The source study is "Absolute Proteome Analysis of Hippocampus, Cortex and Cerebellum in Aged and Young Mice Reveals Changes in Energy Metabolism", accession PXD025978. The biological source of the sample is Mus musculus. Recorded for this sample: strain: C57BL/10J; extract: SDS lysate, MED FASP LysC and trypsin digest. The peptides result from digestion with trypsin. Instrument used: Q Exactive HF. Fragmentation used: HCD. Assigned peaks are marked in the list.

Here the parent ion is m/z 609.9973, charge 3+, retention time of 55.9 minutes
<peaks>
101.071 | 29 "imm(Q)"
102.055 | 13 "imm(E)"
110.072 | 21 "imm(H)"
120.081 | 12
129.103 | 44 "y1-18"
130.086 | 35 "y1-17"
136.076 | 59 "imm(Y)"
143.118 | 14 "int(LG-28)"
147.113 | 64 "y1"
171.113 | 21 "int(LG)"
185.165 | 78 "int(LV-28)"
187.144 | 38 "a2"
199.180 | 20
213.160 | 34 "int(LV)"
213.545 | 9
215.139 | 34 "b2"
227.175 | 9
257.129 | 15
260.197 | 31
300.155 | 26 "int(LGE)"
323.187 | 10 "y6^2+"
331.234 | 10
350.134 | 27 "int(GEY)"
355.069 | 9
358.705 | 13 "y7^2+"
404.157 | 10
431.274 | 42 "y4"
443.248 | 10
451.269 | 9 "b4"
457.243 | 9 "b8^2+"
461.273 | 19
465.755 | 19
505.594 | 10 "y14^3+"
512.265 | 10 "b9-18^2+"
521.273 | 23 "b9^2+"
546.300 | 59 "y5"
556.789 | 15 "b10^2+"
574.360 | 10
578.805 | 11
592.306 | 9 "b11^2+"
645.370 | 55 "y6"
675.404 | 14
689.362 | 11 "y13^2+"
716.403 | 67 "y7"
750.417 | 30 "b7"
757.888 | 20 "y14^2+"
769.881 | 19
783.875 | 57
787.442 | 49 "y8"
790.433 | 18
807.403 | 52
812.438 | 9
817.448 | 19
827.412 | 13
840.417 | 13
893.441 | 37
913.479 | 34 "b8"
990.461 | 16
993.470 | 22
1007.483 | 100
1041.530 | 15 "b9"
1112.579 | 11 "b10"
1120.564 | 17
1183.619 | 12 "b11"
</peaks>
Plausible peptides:
#1 TLVHLGEYQAAVDGARK, very strong, 99%
PTMs: none
Chemical formula: C80H130N24O25
Calculated monoisotopic mass: 1826.9639 Da
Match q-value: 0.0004
Precursor neutral mass: 1826.970 Da
Cleavage: one end was not made by the enzyme